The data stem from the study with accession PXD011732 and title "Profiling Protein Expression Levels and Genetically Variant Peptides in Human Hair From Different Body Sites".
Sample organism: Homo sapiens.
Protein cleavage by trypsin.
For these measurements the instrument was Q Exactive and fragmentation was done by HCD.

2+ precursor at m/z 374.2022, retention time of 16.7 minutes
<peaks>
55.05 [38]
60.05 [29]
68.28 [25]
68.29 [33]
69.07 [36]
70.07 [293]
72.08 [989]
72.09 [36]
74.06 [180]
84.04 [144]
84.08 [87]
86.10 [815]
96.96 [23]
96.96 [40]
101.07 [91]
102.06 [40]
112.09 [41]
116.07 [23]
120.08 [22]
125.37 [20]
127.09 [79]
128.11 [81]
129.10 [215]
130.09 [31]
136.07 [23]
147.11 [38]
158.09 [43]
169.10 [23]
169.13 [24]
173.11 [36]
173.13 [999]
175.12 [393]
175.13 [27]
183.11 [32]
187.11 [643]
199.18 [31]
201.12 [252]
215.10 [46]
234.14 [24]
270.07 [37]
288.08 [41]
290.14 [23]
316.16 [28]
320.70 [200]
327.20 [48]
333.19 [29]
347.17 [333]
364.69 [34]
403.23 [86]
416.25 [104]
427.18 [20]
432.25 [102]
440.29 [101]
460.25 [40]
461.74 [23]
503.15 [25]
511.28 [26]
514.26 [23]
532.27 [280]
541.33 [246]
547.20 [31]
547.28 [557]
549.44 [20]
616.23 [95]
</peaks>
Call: TVDVTGR, outside chance; alternatively SLDSGIR, outside chance; alternatively SLDGLSR, outside chance; alternatively VTSLDGR, outside chance
Another sequence also explains some of the peaks.
Fragment assignments (best match): 175.12 (y1); 333.19 (y3); 432.25 (y4); 547.28 (y5); 201.12 (b2); 158.09 (y1-NH3); 316.16 (y3-NH3); 183.11 (b2-H2O); 74.06 (a1); 173.13 (a2); 187.11 (internal-VD-CO); 215.10 (internal-VD); 72.08 (Imm-V); 112.09 (Imm-R-NH3)